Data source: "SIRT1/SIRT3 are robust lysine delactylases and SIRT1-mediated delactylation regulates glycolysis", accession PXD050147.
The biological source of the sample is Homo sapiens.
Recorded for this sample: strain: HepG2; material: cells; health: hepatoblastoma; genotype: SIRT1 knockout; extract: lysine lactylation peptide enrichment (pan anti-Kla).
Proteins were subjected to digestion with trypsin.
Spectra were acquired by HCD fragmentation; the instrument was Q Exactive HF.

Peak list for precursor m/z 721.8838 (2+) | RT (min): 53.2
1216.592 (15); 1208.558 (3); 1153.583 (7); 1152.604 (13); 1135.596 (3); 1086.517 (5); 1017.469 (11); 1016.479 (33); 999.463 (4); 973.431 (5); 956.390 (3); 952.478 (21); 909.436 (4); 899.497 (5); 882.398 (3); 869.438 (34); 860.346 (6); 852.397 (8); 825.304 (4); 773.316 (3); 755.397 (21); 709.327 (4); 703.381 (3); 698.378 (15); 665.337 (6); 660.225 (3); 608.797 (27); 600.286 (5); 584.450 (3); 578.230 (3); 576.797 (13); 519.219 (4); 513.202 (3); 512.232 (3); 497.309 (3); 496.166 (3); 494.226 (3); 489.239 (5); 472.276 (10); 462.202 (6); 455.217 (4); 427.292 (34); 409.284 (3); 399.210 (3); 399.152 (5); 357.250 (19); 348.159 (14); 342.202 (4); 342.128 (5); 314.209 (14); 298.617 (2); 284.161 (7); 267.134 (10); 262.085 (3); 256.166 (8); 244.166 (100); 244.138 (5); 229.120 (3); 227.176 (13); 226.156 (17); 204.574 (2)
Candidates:
- LLK(lac)M(ox)NGPEDLPK: leaning
Neutral mass: 1441.753 Da
Fragment ions:
| m/z | ion |
|---|---|
| 226.156 | y2-H2O |
| 227.176 | b2 |
| 229.120 | int. DL |
| 244.166 | y2 |
| 262.085 | int. M(ox)N |
| 314.209 | int. LK(lac) |
| 342.128 | int. PED |
| 348.159 | int. K(lac)M(ox) |
| 357.250 | y3 |
| 399.152 | int. GPED |
| 409.284 | b3-H2O |
| 427.292 | b3 |
| 455.217 | int. PEDL |
| 462.202 | int. K(lac)M(ox)N |
| 472.276 | y4 |
| 576.797 | y10-CH4SO^2 |
| 600.286 | y10-NH3^2 |
| 608.797 | y10^2 |
| 665.337 | y11^2 |
| 698.378 | y6 |
| 755.397 | y7 |
| 869.438 | y8 |
| 952.478 | y9-CH4SO |
| 1016.479 | y9 |
| 1086.517 | b9 |
| 1135.596 | b10-CH4SO |
| 1216.592 | y10 |